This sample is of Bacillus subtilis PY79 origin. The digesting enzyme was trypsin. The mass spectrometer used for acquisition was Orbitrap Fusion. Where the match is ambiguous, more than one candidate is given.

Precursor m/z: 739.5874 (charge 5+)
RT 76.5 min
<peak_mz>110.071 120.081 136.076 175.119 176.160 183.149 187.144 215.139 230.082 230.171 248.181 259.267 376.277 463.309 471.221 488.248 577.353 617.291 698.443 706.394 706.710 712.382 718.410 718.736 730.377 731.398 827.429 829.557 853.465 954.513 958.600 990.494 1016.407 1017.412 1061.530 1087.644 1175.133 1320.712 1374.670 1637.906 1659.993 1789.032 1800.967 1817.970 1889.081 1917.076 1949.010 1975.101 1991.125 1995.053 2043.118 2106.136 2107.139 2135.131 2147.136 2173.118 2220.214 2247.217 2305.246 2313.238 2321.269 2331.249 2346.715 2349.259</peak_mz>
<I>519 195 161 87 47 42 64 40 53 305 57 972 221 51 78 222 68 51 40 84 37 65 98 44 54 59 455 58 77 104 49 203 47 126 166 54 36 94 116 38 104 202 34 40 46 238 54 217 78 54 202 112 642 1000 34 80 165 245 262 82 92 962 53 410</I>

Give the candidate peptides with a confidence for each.
[TMT6plex]-K[TMT6plex]LEEETNK[TMT6plex]EEGC[Carbamidomethyl]ITFHAYPLEPSER (0.99)

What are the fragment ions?
y1 = 175.119, y4 = 488.248, y5 = 617.291, y6 = 730.377, y7 = 827.429, y8 = 990.494, y9 = 1061.530, b3 = 829.557, b4 = 958.600, b5 = 1087.644, b8 = 1659.993, b9 = 1789.032, b11 = 1975.101, b12 = 2135.131, b12^3+ = 712.382, b14 = 2349.259, b14^2+ = 1175.133, y4-NH3 = 471.221, b14-H2O = 2331.249, a12 = 2107.139, a14 = 2321.269, int(IT-CO) = 187.144, int(IT) = 215.139, imm. H = 110.071, imm. F = 120.081, imm. Y = 136.076, cleaved tag = 230.171

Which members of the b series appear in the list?
b3, b4, b5, b8, b9, b11, b12 and b14.

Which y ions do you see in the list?
y1, y4, y5, y6, y7, y8 and y9.

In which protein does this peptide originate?
Uncharacterized protein YjcS (yjcS, O31641), residues 37 to 61.